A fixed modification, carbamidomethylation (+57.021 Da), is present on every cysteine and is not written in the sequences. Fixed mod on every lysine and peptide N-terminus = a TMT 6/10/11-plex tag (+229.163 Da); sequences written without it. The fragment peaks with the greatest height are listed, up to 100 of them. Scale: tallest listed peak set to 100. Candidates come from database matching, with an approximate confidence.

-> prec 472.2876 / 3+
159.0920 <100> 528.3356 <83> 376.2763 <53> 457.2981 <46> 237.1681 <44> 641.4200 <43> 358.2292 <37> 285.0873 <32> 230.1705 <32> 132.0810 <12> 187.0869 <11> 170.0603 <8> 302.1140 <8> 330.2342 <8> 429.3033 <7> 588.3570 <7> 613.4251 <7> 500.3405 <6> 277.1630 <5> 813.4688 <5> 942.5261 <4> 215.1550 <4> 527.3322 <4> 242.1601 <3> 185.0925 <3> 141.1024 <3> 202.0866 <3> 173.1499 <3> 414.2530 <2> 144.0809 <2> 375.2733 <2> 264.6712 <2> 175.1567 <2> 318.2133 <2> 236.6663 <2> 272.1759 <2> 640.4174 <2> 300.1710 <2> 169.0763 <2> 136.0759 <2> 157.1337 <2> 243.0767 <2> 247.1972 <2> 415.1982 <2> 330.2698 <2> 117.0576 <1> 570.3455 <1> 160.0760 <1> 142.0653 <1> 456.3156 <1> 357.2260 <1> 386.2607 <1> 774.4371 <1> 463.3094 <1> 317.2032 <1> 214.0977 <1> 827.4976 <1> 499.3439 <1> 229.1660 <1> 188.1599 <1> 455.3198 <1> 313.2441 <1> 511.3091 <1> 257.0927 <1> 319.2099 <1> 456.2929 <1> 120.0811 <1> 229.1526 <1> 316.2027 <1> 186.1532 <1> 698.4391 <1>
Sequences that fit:
1) QVALWDPK: very high, 99%
Modifications: only the fixed ones
Calculated monoisotopic mass: 1413.8386 Da
Precursor error: +1.7 ppm
Backbone bonds with an ion: 7 of 7
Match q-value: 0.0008
Protein: Coronin (CORO1A, A0A669B4B6)
Residues: 280-287
Taxon: Oreochromis niloticus
Neutral mass: 1413.841 Da
Order taken from the database: none
Annotated peaks:
m/z 159.0920: W immonium
m/z 230.1705: tag ion
m/z 237.1681: y2^2+
m/z 272.1759: internal LW-CO
m/z 300.1710: internal LW
m/z 302.1140: internal WD
m/z 330.2342: a1
m/z 358.2292: b1
m/z 376.2763: y1
m/z 415.1982: internal LWD
m/z 429.3033: a2
m/z 455.3198: y2-H2O
m/z 457.2981: b2
m/z 500.3405: a3
m/z 511.3091: b3-NH3
m/z 528.3356: b3
m/z 570.3455: y3-H2O
m/z 588.3570: y3
m/z 613.4251: a4
m/z 641.4200: b4
m/z 774.4371: y4
m/z 827.4976: b5
m/z 942.5261: b6

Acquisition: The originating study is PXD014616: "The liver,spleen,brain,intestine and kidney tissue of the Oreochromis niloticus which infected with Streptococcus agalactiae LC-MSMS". The sample was sourced from Oreochromis niloticus niloticus. Sample conditions: fraction: 5. The proteins were cleaved with trypsin. Note that the data were acquired on Q Exactive with HCD fragmentation.